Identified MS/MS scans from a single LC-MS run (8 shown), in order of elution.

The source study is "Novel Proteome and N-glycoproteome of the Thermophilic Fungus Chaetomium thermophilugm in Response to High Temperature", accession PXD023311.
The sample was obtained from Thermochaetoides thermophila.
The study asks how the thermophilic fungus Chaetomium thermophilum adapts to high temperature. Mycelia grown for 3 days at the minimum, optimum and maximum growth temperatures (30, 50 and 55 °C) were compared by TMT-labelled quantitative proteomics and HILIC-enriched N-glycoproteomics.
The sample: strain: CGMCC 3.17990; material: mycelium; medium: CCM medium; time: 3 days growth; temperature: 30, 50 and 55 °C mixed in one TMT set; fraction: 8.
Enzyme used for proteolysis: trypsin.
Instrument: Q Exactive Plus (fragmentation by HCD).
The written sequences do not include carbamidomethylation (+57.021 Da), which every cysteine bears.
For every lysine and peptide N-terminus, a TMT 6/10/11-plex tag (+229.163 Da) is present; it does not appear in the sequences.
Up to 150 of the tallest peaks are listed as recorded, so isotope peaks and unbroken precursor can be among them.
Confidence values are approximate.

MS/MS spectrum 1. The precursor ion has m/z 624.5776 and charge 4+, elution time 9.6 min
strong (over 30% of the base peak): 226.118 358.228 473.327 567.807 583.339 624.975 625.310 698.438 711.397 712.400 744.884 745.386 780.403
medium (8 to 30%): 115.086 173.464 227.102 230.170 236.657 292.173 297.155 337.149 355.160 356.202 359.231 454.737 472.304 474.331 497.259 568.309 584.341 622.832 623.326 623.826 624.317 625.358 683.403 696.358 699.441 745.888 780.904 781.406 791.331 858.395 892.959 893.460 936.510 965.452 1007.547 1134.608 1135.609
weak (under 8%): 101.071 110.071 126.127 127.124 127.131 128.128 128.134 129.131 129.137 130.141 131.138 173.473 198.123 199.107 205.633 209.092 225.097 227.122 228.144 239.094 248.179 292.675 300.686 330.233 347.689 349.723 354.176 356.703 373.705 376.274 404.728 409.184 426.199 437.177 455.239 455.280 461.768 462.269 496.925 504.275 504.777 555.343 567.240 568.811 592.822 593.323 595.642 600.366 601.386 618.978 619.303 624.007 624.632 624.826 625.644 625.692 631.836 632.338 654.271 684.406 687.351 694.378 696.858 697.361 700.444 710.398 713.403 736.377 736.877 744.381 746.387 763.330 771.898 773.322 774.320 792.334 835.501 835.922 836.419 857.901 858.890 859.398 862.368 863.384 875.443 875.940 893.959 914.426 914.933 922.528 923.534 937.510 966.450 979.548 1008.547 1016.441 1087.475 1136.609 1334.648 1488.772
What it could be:
1) QPQQPQAPEQPDSHPQPK (99%)
Modified residues: only the fixed ones | Formula: C103[13C]8H173N29[15N]2O34 | Bond coverage: 15 of 17
What each peak is: Q immonium 101.071, H immonium 110.071, reporter ion 126.127, reporter ion 127.124, reporter ion 127.131, reporter ion 128.128, reporter ion 128.134, reporter ion 129.131, reporter ion 129.137, reporter ion 130.141, reporter ion 131.138, internal PQ-28 198.123, internal PE-28 199.107, internal PE-18 209.092, internal SH 225.097, internal PQ 226.118, internal PE 227.102, internal PQ isotope 227.122, tag ion 230.170, internal PQA 297.155, a1 330.233, internal PEQ-18 337.149, y4^2+ 349.723, internal PQQ 354.176, internal PEQ 355.160, b1 358.228, b1 isotope 359.231, y1 376.274, internal QAPE 426.199, internal PDSH 437.177, b2 455.280, y6^2+ 461.768, y6^2+ isotope 462.269, y2 473.327, y2 isotope 474.331, y11^3+ 496.925, y11^3+ isotope 497.259, a3 555.343, internal PEQPD 567.240, y8^2+ 567.807, y8^2+ isotope 568.309, y8^2+ 2nd isotope 568.811, b3 583.339, b3 isotope 584.341, y14^3+ 595.642, y3 601.386, y9-18^2+ 622.832, y9^2+ 631.836, y9^2+ isotope 632.338, internal PEQPDS 654.271, a4 683.403, a4 isotope 684.406, y10-18^2+ 687.351, y10^2+ 696.358, y10^2+ isotope 696.858, y10^2+ 2nd isotope 697.361, y4 698.438, y4 isotope 699.441, y4 2nd isotope 700.444, b4 711.397, b4 isotope 712.400, b4 2nd isotope 713.403, y11-17^2+ 736.377, y11-17^2+ isotope 736.877, y11^2+ 744.884, y11^2+ isotope 745.386, y11^2+ 2nd isotope 745.888, y11^2+ 3rd isotope 746.387, y12^2+ 780.403, y12^2+ isotope 780.904, y12^2+ 2nd isotope 781.406, y5 835.501, y13-17^2+ 835.922, y13-17^2+ isotope 836.419, y14^2+ 892.959, y14^2+ isotope 893.460, y14^2+ 2nd isotope 893.959, y6 922.528, y6 isotope 923.534, b6 936.510, b6 isotope 937.510, a7 979.548, b7 1007.547, b7 isotope 1008.547, y8 1134.608, y8 isotope 1135.609, y8 2nd isotope 1136.609, y11 1488.772

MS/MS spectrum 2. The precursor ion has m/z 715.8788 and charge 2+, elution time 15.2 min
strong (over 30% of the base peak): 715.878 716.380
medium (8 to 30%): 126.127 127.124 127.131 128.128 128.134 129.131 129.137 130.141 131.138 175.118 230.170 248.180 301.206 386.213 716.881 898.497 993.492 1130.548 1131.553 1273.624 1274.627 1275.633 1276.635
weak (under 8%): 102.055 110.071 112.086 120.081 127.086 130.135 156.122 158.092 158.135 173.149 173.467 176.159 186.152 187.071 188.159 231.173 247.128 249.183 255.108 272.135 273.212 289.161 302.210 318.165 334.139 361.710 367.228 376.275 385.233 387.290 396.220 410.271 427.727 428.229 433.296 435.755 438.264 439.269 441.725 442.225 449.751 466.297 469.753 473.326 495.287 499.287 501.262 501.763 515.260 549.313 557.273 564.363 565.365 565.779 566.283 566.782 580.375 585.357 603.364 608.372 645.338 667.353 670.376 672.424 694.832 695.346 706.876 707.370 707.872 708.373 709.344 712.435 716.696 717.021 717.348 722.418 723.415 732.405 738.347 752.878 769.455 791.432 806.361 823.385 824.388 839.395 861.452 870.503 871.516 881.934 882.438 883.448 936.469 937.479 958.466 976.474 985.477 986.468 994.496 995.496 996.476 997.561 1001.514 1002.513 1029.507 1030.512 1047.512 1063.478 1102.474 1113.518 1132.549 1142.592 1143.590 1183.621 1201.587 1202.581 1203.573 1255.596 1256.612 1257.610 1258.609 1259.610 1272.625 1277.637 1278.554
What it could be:
1) AHGINCFINR (99%)
Modified residues: only the fixed ones | Formula: C59[13C]4H100N19[15N]O16S | Bond coverage: 9 of 9
What each peak is: H immonium 110.071, R-17 immonium 112.086, F immonium 120.081, reporter ion 126.127, reporter ion 127.124, reporter ion 127.131, reporter ion 128.128, reporter ion 128.134, reporter ion 129.131, reporter ion 129.137, reporter ion 130.135, reporter ion 130.141, reporter ion 131.138, y1-17 158.092, y1 175.118, tag ion 230.170, tag ion isotope 231.173, y2-17 272.135, a1 273.212, y2 289.161, b1 301.206, b1 isotope 302.210, b5^2+ 361.710, a2 410.271, b2 438.264, b2 isotope 439.269, b6^2+ 441.725, b6^2+ isotope 442.225, b3 495.287, b7^2+ 515.260, y4 549.313, y9^2+ 565.779, y9^2+ isotope 566.283, y9^2+ 2nd isotope 566.782, a4 580.375, b4 608.372, precursor-18^2+ 706.876, precursor-17^2+ 707.370, precursor-17^2+ isotope 707.872, precursor-17^2+ 2nd isotope 708.373, y5 709.344, precursor^2+ 715.878, precursor^2+ isotope 716.380, precursor^2+ 2nd isotope 716.881, b5 722.418, b5 isotope 723.415, y6-17 806.361, y6 823.385, y6 isotope 824.388, y7 936.469, y7 isotope 937.479, y8 993.492, y8 isotope 994.496, y8 2nd isotope 995.496, a7 1001.514, a7 isotope 1002.513, b7 1029.507, b7 isotope 1030.512, y9-17 1113.518, y9 1130.548, y9 isotope 1131.553, y9 2nd isotope 1132.549, b8 1142.592, b8 isotope 1143.590
Another precursor seems to contribute: TYEDTFSGQR, charge 2, m/z 716.85; its peaks: y6 695.346, b4 738.347, b5 839.395, b6 986.468, y9 1102.474

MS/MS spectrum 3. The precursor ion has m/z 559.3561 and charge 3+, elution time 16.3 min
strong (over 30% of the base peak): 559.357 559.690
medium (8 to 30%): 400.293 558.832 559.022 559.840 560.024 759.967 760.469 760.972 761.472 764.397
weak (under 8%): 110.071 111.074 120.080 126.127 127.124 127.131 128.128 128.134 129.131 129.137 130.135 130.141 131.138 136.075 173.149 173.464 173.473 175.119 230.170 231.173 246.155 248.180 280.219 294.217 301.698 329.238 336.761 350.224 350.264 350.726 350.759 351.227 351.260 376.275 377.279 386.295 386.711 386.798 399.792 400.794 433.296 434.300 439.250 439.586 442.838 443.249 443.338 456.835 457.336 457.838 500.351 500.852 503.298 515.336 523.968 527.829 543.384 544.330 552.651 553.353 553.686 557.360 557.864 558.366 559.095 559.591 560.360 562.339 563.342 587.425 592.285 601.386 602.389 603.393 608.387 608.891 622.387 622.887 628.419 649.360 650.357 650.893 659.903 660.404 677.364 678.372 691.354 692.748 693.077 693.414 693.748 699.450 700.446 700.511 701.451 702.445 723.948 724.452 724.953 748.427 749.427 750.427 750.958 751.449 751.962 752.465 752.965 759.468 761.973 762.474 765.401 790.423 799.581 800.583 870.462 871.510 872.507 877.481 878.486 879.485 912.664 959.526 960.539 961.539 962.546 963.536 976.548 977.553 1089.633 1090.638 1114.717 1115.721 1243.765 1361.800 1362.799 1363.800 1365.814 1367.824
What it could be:
1) KIVISDEGK (99%)
Modified residues: only the fixed ones | Formula: C67[13C]12H137N14[15N]3O21 | Bond coverage: 8 of 8
What each peak is: reporter ion 126.127, reporter ion 127.124, reporter ion 127.131, reporter ion 128.128, reporter ion 128.134, reporter ion 129.131, reporter ion 129.137, reporter ion 130.135, reporter ion 130.141, reporter ion 131.138, tag ion 230.170, tag ion isotope 231.173, b1^2+ 294.217, b2^2+ 350.759, b2^2+ isotope 351.260, y1 376.275, y1 isotope 377.279, b3^2+ 400.293, b3^2+ isotope 400.794, y2 433.296, y2 isotope 434.300, b4^2+ 456.835, b4^2+ isotope 457.336, b4^2+ 2nd isotope 457.838, b5^2+ 500.351, b5^2+ isotope 500.852, y3-18 544.330, precursor-18^3+ 553.353, precursor-18^3+ isotope 553.686, precursor^3+ 559.357, precursor^3+ isotope 559.690, precursor^3+ 2nd isotope 560.024, precursor^3+ 3rd isotope 560.360, y3 562.339, y3 isotope 563.342, b1 587.425, b7^2+ 622.387, b7^2+ isotope 622.887, b8^2+ 650.893, y4 677.364, y4 isotope 678.372, b2 700.511, y5 764.397, y5 isotope 765.401, b3 799.581, b3 isotope 800.583, y6 877.481, y6 isotope 878.486, y6 2nd isotope 879.485, b4 912.664, y7-17 959.526, y7 976.548, y7 isotope 977.553, y8 1089.633, y8 isotope 1090.638, b6 1114.717, b6 isotope 1115.721, b7 1243.765

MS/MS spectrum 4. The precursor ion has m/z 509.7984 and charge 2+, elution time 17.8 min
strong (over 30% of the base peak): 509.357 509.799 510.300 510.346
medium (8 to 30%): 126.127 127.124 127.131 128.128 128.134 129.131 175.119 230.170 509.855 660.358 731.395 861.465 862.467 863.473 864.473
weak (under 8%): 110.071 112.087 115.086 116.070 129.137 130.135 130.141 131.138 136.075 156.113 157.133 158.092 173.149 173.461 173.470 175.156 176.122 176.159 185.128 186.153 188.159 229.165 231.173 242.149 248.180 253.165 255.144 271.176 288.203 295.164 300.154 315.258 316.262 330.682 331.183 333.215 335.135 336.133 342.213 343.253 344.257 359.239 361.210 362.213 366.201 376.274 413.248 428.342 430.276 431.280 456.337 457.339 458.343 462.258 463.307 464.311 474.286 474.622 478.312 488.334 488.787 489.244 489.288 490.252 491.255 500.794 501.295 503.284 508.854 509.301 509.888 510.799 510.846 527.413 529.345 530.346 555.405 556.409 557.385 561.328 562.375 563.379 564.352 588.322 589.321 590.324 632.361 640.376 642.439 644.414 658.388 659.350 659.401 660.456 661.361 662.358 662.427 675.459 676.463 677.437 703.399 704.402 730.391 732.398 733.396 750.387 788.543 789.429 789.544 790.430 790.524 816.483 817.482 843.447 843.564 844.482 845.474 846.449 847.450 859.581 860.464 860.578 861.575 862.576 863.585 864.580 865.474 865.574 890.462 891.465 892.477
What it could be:
1) MEVAALR (99%)
Modified residues: only the fixed ones | Formula: C41[13C]4H80N11[15N]O12S | Bond coverage: 6 of 6
What each peak is: R-17 immonium 112.087, reporter ion 126.127, reporter ion 127.124, reporter ion 127.131, reporter ion 128.128, reporter ion 128.134, reporter ion 129.131, reporter ion 129.137, reporter ion 130.135, reporter ion 130.141, reporter ion 131.138, y1-17 158.092, y1 175.119, y1 isotope 176.122, tag ion 230.170, tag ion isotope 231.173, internal VAA 242.149, y2-17 271.176, y2 288.203, internal EVA 300.154, a1 333.215, y3-17 342.213, y3 359.239, b1 361.210, b1 isotope 362.213, y4-17 413.248, y4 430.276, y4 isotope 431.280, a2 462.258, b2 490.252, b2 isotope 491.255, precursor-18^2+ 500.794, precursor-18^2+ isotope 501.295, precursor^2+ 509.799, precursor^2+ isotope 510.300, precursor^2+ 2nd isotope 510.799, y5 529.345, y5 isotope 530.346, a3 561.328, b3 589.321, b3 isotope 590.324, a4 632.361, y6-18 640.376, y6 658.388, b4 660.358, b4 isotope 661.361, b4 2nd isotope 662.358, a5 703.399, a5 isotope 704.402, b5 731.395, b5 isotope 732.398, b5 2nd isotope 733.396, a6 816.483, a6 isotope 817.482, b6 844.482

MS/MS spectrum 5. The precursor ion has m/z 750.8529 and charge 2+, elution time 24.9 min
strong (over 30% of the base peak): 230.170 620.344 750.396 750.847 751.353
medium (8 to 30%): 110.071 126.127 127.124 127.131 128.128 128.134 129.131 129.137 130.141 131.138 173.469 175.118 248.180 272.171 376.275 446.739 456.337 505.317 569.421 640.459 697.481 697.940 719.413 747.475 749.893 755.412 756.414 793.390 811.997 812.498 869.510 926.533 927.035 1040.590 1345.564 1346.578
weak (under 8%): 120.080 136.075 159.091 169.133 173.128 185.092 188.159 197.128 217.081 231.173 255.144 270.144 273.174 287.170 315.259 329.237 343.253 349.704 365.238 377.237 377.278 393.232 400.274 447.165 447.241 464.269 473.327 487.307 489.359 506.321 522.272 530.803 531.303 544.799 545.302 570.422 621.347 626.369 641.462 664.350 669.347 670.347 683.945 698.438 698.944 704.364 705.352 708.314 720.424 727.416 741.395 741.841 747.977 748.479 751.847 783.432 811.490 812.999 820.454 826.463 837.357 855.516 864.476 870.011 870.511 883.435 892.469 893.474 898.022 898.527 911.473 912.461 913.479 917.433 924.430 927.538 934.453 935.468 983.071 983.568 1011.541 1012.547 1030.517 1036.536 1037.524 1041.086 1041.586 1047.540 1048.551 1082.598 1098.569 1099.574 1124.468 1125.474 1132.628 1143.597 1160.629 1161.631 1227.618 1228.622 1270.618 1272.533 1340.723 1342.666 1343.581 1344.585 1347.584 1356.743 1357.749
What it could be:
1) FSAEEMLCER (90%)
Modified residues: only the fixed ones | Formula: C60[13C]4H102N15[15N]O21S2 | Bond coverage: 6 of 9
What each peak is: F immonium 120.080, reporter ion 126.127, reporter ion 127.124, reporter ion 127.131, reporter ion 128.128, reporter ion 128.134, reporter ion 129.131, reporter ion 129.137, reporter ion 130.141, reporter ion 131.138, y1 175.118, tag ion 230.170, tag ion isotope 231.173, b1 377.237, y3-17 447.165, b2 464.269, b4 664.350, y5 708.314, precursor-18^2+ 741.841, precursor^2+ 750.847, precursor^2+ isotope 751.353, b5 793.390, y6 837.357, b6 924.430, y9 1124.468, y9 isotope 1125.474

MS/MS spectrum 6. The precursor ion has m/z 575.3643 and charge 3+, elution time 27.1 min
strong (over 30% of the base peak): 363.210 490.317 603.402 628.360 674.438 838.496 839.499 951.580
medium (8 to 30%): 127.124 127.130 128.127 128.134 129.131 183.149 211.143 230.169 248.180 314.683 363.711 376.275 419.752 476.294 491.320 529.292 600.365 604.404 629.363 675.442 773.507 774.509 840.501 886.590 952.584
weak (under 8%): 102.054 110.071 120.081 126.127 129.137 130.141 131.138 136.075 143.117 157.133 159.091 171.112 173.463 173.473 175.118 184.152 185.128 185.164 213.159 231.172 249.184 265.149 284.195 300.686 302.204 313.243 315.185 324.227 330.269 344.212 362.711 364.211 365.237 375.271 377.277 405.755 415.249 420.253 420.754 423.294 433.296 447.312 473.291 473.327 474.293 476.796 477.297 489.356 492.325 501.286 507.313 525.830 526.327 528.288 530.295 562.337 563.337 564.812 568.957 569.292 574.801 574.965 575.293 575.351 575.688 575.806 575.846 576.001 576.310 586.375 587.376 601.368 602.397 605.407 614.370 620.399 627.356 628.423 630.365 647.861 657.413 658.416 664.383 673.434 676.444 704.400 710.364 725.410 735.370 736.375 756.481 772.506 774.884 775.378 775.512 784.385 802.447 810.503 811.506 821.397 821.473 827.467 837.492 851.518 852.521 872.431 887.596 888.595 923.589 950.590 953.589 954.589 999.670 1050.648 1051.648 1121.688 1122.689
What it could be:
1) NANVPIIVAINK (99%)
Modified residues: only the fixed ones | Formula: C73[13C]8H140N18[15N]2O20 | Bond coverage: 11 of 11
What each peak is: reporter ion 126.127, reporter ion 127.124, reporter ion 127.130, reporter ion 128.127, reporter ion 128.134, reporter ion 129.131, reporter ion 129.137, reporter ion 130.141, reporter ion 131.138, internal VA-28 143.117, internal AI-28 157.133, internal VA 171.112, internal PI-28 183.149, internal PI-28 isotope 184.152, internal AI 185.128, internal IV-28 185.164, internal PI 211.143, internal IV 213.159, tag ion 230.169, tag ion isotope 231.172, internal IVA 284.195, y3^2+ 302.204, internal PII 324.227, b1 344.212, y1 376.275, y1 isotope 377.277, b2 415.249, internal VPII 423.294, y2-17 473.291, y2-17 isotope 474.293, y2 490.317, y2 isotope 491.320, y2 2nd isotope 492.325, b3 529.292, b3 isotope 530.295, y3-17 586.375, y3-17 isotope 587.376, a4 600.365, a4 isotope 601.368, y3 603.402, y3 isotope 604.404, y3 2nd isotope 605.407, b4 628.360, b4 isotope 629.363, b4 2nd isotope 630.365, y4-17 657.413, y4-17 isotope 658.416, y4 674.438, y4 isotope 675.442, y4 2nd isotope 676.444, b5 725.410, y5-17 756.481, y5 773.507, y5 isotope 774.509, y5 2nd isotope 775.512, a6 810.503, a6 isotope 811.506, b6-17 821.473, b6 838.496, b6 isotope 839.499, b6 2nd isotope 840.501, y6 886.590, y6 isotope 887.596, y6 2nd isotope 888.595, a7 923.589, b7 951.580, b7 isotope 952.584, b7 2nd isotope 953.589, b7 3rd isotope 954.589, y7 999.670, b8 1050.648, b8 isotope 1051.648, b9 1121.688, b9 isotope 1122.689

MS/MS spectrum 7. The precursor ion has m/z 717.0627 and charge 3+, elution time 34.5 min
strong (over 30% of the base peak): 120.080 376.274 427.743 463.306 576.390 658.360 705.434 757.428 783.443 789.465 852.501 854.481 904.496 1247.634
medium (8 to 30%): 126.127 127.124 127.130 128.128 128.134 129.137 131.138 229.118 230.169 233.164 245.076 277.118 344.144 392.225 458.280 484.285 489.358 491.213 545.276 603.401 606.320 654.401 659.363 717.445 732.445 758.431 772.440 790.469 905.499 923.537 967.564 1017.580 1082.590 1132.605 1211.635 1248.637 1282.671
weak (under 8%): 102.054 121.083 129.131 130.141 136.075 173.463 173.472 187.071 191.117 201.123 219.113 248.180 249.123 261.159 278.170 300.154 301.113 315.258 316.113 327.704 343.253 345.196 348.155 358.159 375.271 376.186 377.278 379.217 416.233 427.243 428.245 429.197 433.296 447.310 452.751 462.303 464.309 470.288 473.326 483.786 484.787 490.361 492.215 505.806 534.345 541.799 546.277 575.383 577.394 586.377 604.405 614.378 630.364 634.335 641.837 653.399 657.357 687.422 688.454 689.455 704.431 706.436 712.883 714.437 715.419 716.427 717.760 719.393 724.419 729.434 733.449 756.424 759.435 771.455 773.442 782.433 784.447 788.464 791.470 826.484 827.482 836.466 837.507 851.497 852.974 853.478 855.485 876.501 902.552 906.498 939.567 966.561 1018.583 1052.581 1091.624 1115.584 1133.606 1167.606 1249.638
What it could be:
1) ADEIVFLDDIGENLK (99%)
Modified residues: only the fixed ones | Formula: C91[13C]8H159N19[15N]2O31 | Bond coverage: 13 of 14
What each peak is: E immonium 102.054, F immonium 120.080, F immonium isotope 121.083, reporter ion 126.127, reporter ion 127.124, reporter ion 127.130, reporter ion 128.128, reporter ion 128.134, reporter ion 129.131, reporter ion 129.137, reporter ion 130.141, reporter ion 131.138, internal GE 187.071, internal LD-28 201.123, internal LD 229.118, tag ion 230.169, internal FL-28 233.164, internal DE 245.076, internal FL 261.159, internal IGE 300.154, internal GEN 301.113, internal LDD 344.144, internal DEI 358.159, internal FLD 376.186, y1 376.274, y1 isotope 377.278, b2 416.233, y2 489.358, y2 isotope 490.361, internal FLDD 491.213, internal FLDD isotope 492.215, b3 545.276, b3 isotope 546.277, y3-17 586.377, y3 603.401, y3 isotope 604.405, a4 630.364, b4 658.360, b4 isotope 659.363, y4-18 714.437, y4-17 715.419, y4-17 isotope 716.427, a5 729.434, y4 732.445, y4 isotope 733.449, b5 757.428, b5 isotope 758.431, b5 2nd isotope 759.435, y5-18 771.455, y5-17 772.440, y5-17 isotope 773.442, y5 789.465, y5 isotope 790.469, y5 2nd isotope 791.470, a6 876.501, y6 902.552, b6 904.496, b6 isotope 905.499, b6 2nd isotope 906.498, b7 1017.580, b7 isotope 1018.583, y8-17 1115.584, b8 1132.605, b8 isotope 1133.606, b9 1247.634, b9 isotope 1248.637, b9 2nd isotope 1249.638

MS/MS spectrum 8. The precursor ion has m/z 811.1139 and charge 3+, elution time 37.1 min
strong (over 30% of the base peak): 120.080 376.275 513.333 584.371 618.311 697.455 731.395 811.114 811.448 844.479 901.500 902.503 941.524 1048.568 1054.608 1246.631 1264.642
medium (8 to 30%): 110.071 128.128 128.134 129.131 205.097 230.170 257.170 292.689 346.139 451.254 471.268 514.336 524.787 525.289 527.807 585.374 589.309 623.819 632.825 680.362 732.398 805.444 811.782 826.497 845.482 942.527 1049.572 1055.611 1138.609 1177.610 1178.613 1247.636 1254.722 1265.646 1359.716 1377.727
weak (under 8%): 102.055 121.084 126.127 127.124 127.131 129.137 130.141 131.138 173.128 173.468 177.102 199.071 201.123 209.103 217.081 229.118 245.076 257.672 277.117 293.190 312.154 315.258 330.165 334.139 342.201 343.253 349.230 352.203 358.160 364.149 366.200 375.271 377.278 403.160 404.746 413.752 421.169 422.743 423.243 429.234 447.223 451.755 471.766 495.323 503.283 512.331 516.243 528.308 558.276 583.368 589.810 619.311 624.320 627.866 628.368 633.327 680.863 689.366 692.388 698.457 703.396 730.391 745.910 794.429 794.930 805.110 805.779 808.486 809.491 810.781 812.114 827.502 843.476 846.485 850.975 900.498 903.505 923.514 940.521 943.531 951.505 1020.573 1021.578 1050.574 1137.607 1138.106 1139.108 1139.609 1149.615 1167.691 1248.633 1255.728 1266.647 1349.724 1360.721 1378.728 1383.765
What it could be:
1) ICDILGFESLIDEIAHK (99%)
Modified residues: only the fixed ones | Formula: C104[13C]8H181N23[15N]2O32S | Bond coverage: 16 of 16
What each peak is: E immonium 102.055, H immonium 110.071, F immonium 120.080, F immonium isotope 121.084, reporter ion 126.127, reporter ion 127.124, reporter ion 127.131, reporter ion 128.128, reporter ion 128.134, reporter ion 129.131, reporter ion 129.137, reporter ion 130.141, reporter ion 131.138, internal SL-28 173.128, internal GF-28 177.102, internal ES-18 199.071, internal SL 201.123, internal GF 205.097, internal AH 209.103, internal ES 217.081, internal DI 229.118, tag ion 230.170, internal DE 245.076, y2^2+ 257.170, y2^2+ isotope 257.672, internal FE 277.117, y3^2+ 292.689, y3^2+ isotope 293.190, internal ESL-18 312.154, a1 315.258, internal ESL 330.165, internal GFE 334.139, internal DIL 342.201, b1 343.253, internal FES-18 346.139, y4^2+ 349.230, internal IDE 358.160, internal FES 364.149, y1 376.275, y1 isotope 377.278, y5-18^2+ 404.746, y5^2+ 413.752, internal GFES 421.169, internal SLID 429.234, internal LGFE 447.223, y6^2+ 471.268, y6^2+ isotope 471.766, y2-18 495.323, b2 503.283, y2 513.333, y2 isotope 514.336, y7^2+ 527.807, y7^2+ isotope 528.308, y3 584.371, y3 isotope 585.374, b3 618.311, b3 isotope 619.311, y9^2+ 627.866, y9^2+ isotope 628.368, y10^2+ 692.388, y4 697.455, y4 isotope 698.457, a4 703.396, b4 731.395, b4 isotope 732.398, y12^2+ 794.429, y12^2+ isotope 794.930, precursor-18^3+ 805.110, precursor-18^3+ isotope 805.444, precursor-18^3+ 2nd isotope 805.779, y5-18 808.486, y5-18 isotope 809.491, precursor^3+ 811.114, precursor^3+ isotope 811.448, precursor^3+ 2nd isotope 811.782, precursor^3+ 3rd isotope 812.114, y5 826.497, y5 isotope 827.502, b5 844.479, b5 isotope 845.482, b5 2nd isotope 846.485, y13^2+ 850.975, b6 901.500, b6 isotope 902.503, b6 2nd isotope 903.505, y6-18 923.514, y6 941.524, y6 isotope 942.527, y6 2nd isotope 943.531, a7 1020.573, a7 isotope 1021.578, b7 1048.568, b7 isotope 1049.572, b7 2nd isotope 1050.574, y7 1054.608, y7 isotope 1055.611, a8 1149.615, y8 1167.691, b8 1177.610, b8 isotope 1178.613, b9-18 1246.631, b9-18 isotope 1247.636, b9-18 2nd isotope 1248.633, y9 1254.722, y9 isotope 1255.728, b9 1264.642, b9 isotope 1265.646, b9 2nd isotope 1266.647, a10 1349.724, b10-18 1359.716, b10-18 isotope 1360.721, b10 1377.727, b10 isotope 1378.728, y10 1383.765